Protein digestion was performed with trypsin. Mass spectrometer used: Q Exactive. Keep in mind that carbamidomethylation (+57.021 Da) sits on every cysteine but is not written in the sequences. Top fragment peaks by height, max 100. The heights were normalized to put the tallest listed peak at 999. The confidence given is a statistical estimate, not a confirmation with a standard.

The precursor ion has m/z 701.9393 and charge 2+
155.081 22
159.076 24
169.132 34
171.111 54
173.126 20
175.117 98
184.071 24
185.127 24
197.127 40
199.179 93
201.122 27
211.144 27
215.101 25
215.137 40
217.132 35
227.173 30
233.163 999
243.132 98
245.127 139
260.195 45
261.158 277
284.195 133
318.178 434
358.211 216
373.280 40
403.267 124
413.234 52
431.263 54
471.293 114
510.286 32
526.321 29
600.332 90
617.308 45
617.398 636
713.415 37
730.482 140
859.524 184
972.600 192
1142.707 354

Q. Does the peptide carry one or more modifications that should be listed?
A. No modifications to list.

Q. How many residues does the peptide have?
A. Its length is 12 residues.

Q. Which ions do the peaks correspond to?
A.
- 260.195: y2+ +LK
- 373.280: y3+ +L
- 617.398: y5+ +PF
- 730.482: y6+ +L
- 859.524: y7+ +E
- 972.600: y8+ +L
- 1142.707: y10+ +GL
- 261.158: b2+ +FI
- 318.178: b3+ +G
- 431.263: b4+ +L
- 233.163: a2+
- 403.267: a4+
- 171.111: int. IG
- 199.179: int. LL-CO
- 211.144: int. LP
- 215.137: int. LE-CO
- 217.132: int. PF-CO
- 227.173: int. LL
- 243.132: int. LE
- 245.127: int. PF
- 284.195: int. IGL
- 358.211: int. LPF
- 413.234: int. GLLE
- 471.293: int. LPFL

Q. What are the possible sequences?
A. FIGLLELPFLLK
Conf.: high

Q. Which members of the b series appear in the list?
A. b2, b3 and b4.

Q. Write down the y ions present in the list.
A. y2, y3, y5, y6, y7, y8 and y10.

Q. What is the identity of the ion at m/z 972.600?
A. Peak at m/z 972.600, assigned y8+: the last 8 residues (LELPFLLK), charge 1+.

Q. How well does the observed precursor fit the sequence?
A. Theory gives m/z 701.9391; the error is then +0.3 ppm.